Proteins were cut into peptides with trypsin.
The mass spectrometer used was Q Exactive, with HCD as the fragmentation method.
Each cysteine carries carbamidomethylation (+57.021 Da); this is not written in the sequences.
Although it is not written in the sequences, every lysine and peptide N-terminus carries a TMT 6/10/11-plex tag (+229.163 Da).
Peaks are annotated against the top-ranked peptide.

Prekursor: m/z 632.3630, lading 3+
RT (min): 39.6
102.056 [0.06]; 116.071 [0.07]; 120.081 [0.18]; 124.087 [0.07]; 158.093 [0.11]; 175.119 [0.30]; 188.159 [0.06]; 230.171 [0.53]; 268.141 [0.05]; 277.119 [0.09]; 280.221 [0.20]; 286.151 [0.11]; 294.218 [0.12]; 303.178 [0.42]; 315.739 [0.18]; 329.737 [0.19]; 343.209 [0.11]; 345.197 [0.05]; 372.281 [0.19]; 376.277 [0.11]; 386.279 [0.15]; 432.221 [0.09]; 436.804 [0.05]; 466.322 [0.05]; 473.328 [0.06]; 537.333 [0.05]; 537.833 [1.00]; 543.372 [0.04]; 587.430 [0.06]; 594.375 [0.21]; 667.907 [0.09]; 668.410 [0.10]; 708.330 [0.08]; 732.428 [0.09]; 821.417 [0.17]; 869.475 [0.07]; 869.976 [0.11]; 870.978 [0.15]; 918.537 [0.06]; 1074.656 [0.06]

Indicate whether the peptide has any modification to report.
None.

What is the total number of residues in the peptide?
12 residues long.

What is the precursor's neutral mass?
Subtract 1.00728 from the m/z and multiply the result by 3: 1894.067 Da.

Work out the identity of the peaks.
102.056: Imm-E
120.081: Imm-F
158.093: y1-NH3
175.119: y1
230.171: tag ion
277.119: internal FE
286.151: y2-NH3
294.218: b1(2+)
303.178: y2
329.737: b2(2+)
386.279: b3(2+)
432.221: y3
436.804: b4(2+)
537.833: b6(2+)
587.430: b1
594.375: b7(2+)
667.907: b8(2+)
668.410: b8(2+) M+1
708.330: y5
732.428: b9(2+)
821.417: y6
1074.656: b6

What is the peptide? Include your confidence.
* KALTSDIFEEQR | very strong, 99%

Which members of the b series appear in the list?
b1, b2, b3, b4, b6, b7, b8 and b9.

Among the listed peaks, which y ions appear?
y1, y2, y3, y5 and y6.

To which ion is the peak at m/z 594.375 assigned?
The peak at m/z 594.375 is the ion b7(2+), which here means the first 7 residues (KALTSDI), charge 2+.

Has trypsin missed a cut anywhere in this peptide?
The enzyme failed to cut after K1, giving a count of 1.